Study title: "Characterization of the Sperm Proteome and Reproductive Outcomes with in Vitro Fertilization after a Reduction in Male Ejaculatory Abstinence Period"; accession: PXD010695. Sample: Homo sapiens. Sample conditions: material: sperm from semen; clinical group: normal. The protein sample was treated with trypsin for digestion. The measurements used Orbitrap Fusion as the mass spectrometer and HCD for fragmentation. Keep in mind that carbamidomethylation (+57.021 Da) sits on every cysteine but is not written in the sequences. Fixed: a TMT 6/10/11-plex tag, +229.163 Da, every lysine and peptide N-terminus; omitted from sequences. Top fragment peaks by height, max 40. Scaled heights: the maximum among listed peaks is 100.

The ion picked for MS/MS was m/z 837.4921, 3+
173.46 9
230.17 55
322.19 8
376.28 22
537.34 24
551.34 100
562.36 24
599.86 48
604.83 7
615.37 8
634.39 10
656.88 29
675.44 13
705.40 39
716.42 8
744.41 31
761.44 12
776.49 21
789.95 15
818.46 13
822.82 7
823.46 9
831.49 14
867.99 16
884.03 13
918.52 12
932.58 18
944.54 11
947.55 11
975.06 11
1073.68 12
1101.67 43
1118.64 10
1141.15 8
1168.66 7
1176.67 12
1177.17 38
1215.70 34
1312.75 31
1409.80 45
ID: GGGTLEKPPPGEGVTLWK, 99%
Modifications: only the fixed ones
Molecular formula: C107[13C]12H191N24[15N]3O31
Theoretical neutral mass: 2509.4513 Da
Precursor mass error: +1.3 ppm
Bond coverage: 12 of 17
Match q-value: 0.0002
Protein match: Tektin-like protein 1 (TEKTL1, Q8IYK2)
Protein positions: 80-97
Species: Homo sapiens
Annotated peaks:
  230.17 cleaved tag
  376.28 y1
  551.34 b7 2+
  562.36 y2
  599.86 b8 2+
  615.37 b5
  656.88 y10 2+
  675.44 y3
  705.40 y11 2+
  716.42 b11-H2O 2+
  744.41 b6
  776.49 y4
  789.95 b12 2+
  818.46 b13 2+
  831.49 precursor-H2O 3+
  867.99 b14 2+
  884.03 y12 2+
  918.52 b15 2+
  932.58 y6
  975.06 b16 2+
  1073.68 a7
  1101.67 b7
  1118.64 y8
  1215.70 y9
  1312.75 y10
  1409.80 y11